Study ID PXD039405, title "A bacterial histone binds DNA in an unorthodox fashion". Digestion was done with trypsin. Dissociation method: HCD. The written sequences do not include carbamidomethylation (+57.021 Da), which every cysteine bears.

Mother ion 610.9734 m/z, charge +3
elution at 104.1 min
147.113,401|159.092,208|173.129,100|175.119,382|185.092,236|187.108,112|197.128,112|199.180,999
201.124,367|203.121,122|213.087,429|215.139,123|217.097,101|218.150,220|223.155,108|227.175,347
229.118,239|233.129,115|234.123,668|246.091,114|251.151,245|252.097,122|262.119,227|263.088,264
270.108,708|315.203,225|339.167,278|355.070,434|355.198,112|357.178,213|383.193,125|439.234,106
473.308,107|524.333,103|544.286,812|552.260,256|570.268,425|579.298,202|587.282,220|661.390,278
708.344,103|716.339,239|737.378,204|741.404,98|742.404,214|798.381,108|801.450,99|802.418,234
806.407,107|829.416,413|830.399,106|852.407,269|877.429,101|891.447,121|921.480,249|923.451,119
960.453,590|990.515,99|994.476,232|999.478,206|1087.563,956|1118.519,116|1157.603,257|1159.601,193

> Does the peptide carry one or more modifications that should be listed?
Nope.

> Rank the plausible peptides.
DPGLMMVPVDDHLVHR (confidence 99%)

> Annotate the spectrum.
y1+ at 175.119, y4+ at 524.333, y5+ at 661.390, y7+ at 891.447, y8+ at 990.515, y9+ at 1087.563, y9++ at 544.286, b2+ at 213.087, b3+ at 270.108, b4+ at 383.193, b3-H2O+ at 252.097, a2+ at 185.092, a4+ at 355.198

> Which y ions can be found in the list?
y1, y4, y5, y7, y8 and y9.